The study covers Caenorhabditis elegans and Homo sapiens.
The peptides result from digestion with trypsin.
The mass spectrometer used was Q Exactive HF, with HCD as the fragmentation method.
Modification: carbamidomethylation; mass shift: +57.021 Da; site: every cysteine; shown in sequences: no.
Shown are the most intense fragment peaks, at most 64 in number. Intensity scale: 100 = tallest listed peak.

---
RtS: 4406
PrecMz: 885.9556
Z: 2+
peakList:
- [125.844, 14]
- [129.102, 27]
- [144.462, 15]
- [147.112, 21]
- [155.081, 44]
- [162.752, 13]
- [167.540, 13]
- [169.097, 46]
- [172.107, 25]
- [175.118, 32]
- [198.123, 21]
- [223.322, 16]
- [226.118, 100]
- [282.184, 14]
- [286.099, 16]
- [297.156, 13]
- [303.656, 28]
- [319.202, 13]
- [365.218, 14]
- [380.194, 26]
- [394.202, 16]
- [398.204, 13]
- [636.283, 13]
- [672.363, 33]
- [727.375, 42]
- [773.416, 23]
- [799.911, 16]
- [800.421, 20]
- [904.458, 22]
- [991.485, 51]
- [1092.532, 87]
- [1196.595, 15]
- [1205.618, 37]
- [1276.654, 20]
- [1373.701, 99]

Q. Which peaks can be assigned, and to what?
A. [(175.118, "y1 +R"), (672.363, "y6"), (773.416, "y7 +T"), (904.458, "y8 +M"), (991.485, "y9 +S"), (1092.532, "y10 +T"), (1205.618, "y11 +L"), (1276.654, "y12 +A"), (1373.701, "y13 +P"), (799.911, "y16^2 +PGA"), (398.204, "b5"), (1196.595, "b13"), (155.081, "b2-H2O"), (380.194, "b5-H2O"), (169.097, "int. AP"), (226.118, "int. PGA"), (297.156, "int. GAPA")]

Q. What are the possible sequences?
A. {"ATPGAPALTSMTPTAVER": "99%"}

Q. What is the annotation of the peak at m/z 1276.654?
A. You are looking at y12 at m/z 1276.654, which corresponds to the last 12 residues (ALTSMTPTAVER), charge 1+.

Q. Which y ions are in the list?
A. y1, y6, y7, y8, y9, y10, y11, y12, y13 and y16.

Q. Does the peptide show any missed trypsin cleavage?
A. Count: 0.